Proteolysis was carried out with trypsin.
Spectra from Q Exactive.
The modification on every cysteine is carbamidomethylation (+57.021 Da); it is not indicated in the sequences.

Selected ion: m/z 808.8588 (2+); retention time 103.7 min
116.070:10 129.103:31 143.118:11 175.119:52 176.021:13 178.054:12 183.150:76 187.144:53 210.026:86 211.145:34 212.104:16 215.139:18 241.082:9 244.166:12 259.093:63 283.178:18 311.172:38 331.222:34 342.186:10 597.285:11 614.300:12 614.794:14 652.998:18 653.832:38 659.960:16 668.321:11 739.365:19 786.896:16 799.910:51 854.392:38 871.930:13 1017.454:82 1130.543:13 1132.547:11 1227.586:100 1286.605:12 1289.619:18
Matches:
1. EEMPIYDAAMQYR (confidence 0.99)
Modified residues: none
Precursor mass error: +1.2 ppm
Matched intensity: 38%
Cleavages seen: 9 of 12
Residues whose order the peaks leave open: M10-Y12
Fragment annotation: y1 175.119; b2-H2O 241.082; b2 259.093; int. MPI 342.186; y4 597.285; y10²⁺ 614.300; y5 668.321; y6 739.365; y7 854.392; y8 1017.454; y9 1130.543; y10 1227.586